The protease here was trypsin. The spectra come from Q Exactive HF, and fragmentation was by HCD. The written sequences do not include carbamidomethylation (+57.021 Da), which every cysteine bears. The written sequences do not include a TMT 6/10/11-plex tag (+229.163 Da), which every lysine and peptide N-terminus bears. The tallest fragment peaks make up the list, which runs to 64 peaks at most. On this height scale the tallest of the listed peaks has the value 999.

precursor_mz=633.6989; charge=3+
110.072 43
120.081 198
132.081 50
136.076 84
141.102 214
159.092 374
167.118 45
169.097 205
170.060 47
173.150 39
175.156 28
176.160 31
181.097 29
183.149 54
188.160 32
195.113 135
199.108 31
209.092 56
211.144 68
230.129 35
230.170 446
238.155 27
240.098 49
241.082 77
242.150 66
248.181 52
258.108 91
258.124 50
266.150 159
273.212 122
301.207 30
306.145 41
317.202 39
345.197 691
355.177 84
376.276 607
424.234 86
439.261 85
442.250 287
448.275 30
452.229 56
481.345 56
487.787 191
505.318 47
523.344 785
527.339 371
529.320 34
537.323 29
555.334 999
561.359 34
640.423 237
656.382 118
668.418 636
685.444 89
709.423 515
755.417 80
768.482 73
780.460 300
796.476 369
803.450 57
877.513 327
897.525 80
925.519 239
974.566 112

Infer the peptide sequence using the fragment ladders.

With a charge of 3+, the precursor at m/z 633.6989 amounts to 1898.075 Da as a neutral molecule.

With water plus a proton (19.018) as the starting point, the y ladder from the C-terminus reads:
y1 376.276: +357.258 = K(+229.16)
y2 523.344: +147.068 = F
y3 709.423: +186.079 = W
y4 780.460: +71.037 = A
y5 877.513: +97.053 = P
y6 974.566: +97.053 = P
Taking the last y ion from MH+ leaves 924.52 = a gap, not read here

b series read N-terminus first; origin at a proton (1.007):
b1 345.197: +344.190 = D with the terminal +229.16
b2 442.250: +97.053 = P
b3 555.334: +113.084 = L/I
b4 668.418: +113.084 = L/I
b5 796.476: +128.058 = Q
b6 925.519: +129.043 = E

DPLLQEPPAWFK, calculated mass 1898.071 Da, is the peptide that was matched. Telling L from I takes more than these masses.

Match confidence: 99%
Peak assignments:
  376.276 y1
  523.344 y2
  709.423 y3
  780.460 y4
  877.513 y5
  439.261 y5(2+)
  974.566 y6
  487.787 y6(2+)
  345.197 b1
  442.250 b2
  555.334 b3
  668.418 b4
  796.476 b5
  925.519 b6
  537.323 b3-H2O
  317.202 a1
  527.339 a3
  640.423 a4
  768.482 a5
  897.525 a6
  141.102 PA-CO internal
  167.118 PP-CO internal
  169.097 PA internal
  183.149 PL-CO internal
  195.113 PP internal
  211.144 PL internal
  230.129 AW-CO internal
  240.098 QE-H2O internal
  242.150 LQ internal
  258.108 QE internal
  258.124 AW internal
  266.150 PPA internal
  355.177 PAW internal
  452.229 PPAW internal
  120.081 F immonium
  159.092 W immonium
  230.170 intact tag